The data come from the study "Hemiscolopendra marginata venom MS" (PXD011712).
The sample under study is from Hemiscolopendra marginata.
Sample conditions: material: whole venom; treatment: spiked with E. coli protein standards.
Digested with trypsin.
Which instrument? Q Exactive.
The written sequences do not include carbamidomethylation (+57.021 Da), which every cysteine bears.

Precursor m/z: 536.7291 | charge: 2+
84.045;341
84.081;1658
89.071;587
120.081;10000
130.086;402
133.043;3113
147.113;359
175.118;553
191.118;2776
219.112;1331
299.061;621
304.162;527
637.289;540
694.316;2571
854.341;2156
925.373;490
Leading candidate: FACGGFEER, probability 99%
Modified residues: only the fixed ones
Precursor mass error: -0.7 ppm
Explained intensity: 87%
Cleavages seen: 6 of 8
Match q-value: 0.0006
Order not fixed by the main ion series: G5-E7
Annotated peaks:
84.045;341 = imm E-H2O
84.081;1658 = n/a
89.071;587 = n/a
120.081;10000 = imm F
130.086;402 = n/a
133.043;3113 = imm C(cam)
147.113;359 = n/a
175.118;553 = y1
191.118;2776 = a2
219.112;1331 = b2
299.061;621 = n/a
304.162;527 = y2
637.289;540 = y5
694.316;2571 = y6
854.341;2156 = y7
925.373;490 = y8